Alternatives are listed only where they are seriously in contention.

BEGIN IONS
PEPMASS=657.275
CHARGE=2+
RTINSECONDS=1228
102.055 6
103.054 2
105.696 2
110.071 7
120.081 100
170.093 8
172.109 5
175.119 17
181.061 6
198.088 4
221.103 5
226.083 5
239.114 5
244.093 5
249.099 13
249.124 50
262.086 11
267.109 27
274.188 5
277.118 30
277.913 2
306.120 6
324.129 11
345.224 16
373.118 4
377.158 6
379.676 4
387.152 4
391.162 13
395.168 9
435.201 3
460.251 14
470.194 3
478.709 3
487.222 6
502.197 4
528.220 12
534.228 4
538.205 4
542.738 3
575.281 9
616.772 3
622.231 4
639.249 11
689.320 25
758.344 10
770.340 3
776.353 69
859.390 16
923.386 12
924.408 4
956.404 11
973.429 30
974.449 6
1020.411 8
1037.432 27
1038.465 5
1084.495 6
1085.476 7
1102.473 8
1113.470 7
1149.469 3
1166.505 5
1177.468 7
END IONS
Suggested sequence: FENM(ox)SNDDAVR, 99%
Mods: oxidation on M4
Molecular formula: C52H80N16O22S
Calculated mass: 1312.5354 Da
Explained intensity: 66%
Bond coverage: 9 of 10
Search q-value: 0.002
Neutral mass: 1312.535 Da
Peptide ends: one end was not made by the enzyme
Order taken from the database: F1-E2
Peak assignments:
102.06,imm E
120.08,imm F
175.12,y1
226.08,internal EN-H2O
244.09,internal EN
249.12,a2
262.09,internal NM(ox)
274.19,y2
277.12,b2
345.22,y3
379.68,y7-H2O 2+
391.16,b3
460.25,y4
575.28,y5
689.32,y6
758.34,y7-H2O
776.35,y7
859.39,y8-CH4SO
923.39,y8
973.43,y9-CH4SO
1020.41,y9-NH3
1037.43,y9
1102.47,y10-CH4SO

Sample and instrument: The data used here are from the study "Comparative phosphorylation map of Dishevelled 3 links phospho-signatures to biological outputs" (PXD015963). The analysed material came from Homo sapiens. Experimental condition: strain: HEK293T; material: cells, anti-FLAG immunoprecipitate (DVL3 gel band); genotype: FLAG-DVL3 overexpression; treatment: NEK2 co-expression; extract: unenriched digest. Proteolysis was carried out with trypsin. Fragmentation was carried out by HCD, with LTQ Orbitrap Elite as the instrument.